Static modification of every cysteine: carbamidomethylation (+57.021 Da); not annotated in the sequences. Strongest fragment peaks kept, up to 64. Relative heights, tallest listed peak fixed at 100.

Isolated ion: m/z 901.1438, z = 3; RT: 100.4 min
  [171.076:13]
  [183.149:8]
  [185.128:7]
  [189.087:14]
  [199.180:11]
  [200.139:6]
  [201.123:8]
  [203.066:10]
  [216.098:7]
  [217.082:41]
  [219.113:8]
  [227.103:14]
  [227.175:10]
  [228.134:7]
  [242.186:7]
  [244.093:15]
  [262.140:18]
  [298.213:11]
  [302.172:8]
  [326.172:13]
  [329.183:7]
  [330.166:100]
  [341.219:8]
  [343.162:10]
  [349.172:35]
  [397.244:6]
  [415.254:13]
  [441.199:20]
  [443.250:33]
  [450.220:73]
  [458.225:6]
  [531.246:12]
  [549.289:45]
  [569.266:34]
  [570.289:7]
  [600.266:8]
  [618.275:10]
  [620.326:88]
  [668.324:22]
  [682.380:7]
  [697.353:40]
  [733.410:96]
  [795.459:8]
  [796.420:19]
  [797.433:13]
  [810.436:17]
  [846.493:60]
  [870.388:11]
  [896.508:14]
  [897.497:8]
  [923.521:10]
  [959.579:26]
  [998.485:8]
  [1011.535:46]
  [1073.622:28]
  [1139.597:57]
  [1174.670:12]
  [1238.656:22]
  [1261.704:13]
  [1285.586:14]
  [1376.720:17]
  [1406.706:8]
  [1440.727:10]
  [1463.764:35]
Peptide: TDLIKPEVDQVSDSTNLIIAVTSDK [very strong]
Mods: none | Molecular formula: C116H197N29O44 | Calculated mass: 2700.4069 Da | Precursor neutral mass: 2700.410 Da | Order taken from the database: T1-D2, K5-V8, D24-K25
Explained peaks: 185.128 is internal IA, 189.087 is a2, 199.180 is internal LI-CO, 200.139 is internal QV-CO, 201.123 is internal VT, 203.066 is internal SD, 216.098 is internal TN, 217.082 is b2, 227.103 is internal PE, 227.175 is internal LI, 228.134 is internal QV, 242.186 is internal IK, 244.093 is internal DQ, 262.140 is y2, 298.213 is internal IIA, 302.172 is a3, 326.172 is internal PEV, 329.183 is internal TNL, 330.166 is b3, 341.219 is internal NLI, 343.162 is internal VDQ, 349.172 is y3, 415.254 is a4, 441.199 is internal PEVD, 443.250 is b4, 450.220 is y4, 549.289 is y5, 620.326 is y6, 668.324 is internal PEVDQV, 733.410 is y7, 846.493 is y8, 896.508 is b8, 959.579 is y9, 1011.535 is b9, 1073.622 is y10, 1139.597 is b10, 1174.670 is y11, 1238.656 is b11, 1261.704 is y12, 1376.720 is y13, 1440.727 is b13, 1463.764 is y14

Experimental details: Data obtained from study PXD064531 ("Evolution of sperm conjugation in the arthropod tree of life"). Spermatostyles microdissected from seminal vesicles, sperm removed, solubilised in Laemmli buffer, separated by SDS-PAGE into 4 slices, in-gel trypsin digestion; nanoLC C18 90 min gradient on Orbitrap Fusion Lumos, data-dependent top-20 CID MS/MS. Experimental condition: organism: Cuerna striata; material: spermatostyles (pooled from several males); extract: SDS-PAGE gel slice, in-gel tryptic digest; fraction: gel slice 3. Proteins were cut into peptides with trypsin. The peptides were measured on Orbitrap Fusion Lumos.